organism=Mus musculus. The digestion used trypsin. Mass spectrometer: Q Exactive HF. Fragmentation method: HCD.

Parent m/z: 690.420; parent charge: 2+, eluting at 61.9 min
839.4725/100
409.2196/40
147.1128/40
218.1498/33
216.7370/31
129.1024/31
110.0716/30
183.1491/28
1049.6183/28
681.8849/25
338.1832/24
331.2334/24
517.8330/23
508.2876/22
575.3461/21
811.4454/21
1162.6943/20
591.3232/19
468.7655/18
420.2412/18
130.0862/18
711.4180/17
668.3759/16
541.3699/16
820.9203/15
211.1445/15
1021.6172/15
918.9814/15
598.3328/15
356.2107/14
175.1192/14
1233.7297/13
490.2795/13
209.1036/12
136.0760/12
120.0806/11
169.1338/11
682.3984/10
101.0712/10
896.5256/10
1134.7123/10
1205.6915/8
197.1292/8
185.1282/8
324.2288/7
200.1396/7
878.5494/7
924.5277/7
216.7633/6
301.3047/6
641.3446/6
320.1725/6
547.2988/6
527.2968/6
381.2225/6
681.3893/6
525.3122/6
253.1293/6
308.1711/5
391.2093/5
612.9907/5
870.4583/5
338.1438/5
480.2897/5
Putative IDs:
1) RLQEALQPILAK | 99%
Mods: none; Chemical formula: C62H110N18O17; Explained intensity: 45%; Cleavages seen: 8 of 11; From protein: Regulator of G-protein signaling 14 (Rgs14, P97492); Residues: 397-408; Organism: Mus musculus; Neutral mass: 1378.825 Da; Residues the ladder does not order: R1-E4
Labelled peaks: immonium Q = 101.07 | y1-H2O+ = 129.10 | y1-NH3+ = 130.09 | y1+ = 147.11 | y2-H2O+ = 200.14 | y2+ = 218.15 | PIL internal = 324.23 | y3+ = 331.23 | b6++ = 356.21 | b3-NH3+ = 381.22 | b7++ = 420.24 | b8++ = 468.77 | b9++ = 525.31 | b4+ = 527.30 | y5+ = 541.37 | b5+ = 598.33 | b6+ = 711.42 | b7+ = 839.47 | a9+ = 1021.62 | b9+ = 1049.62 | b10+ = 1162.69 | b11+ = 1233.73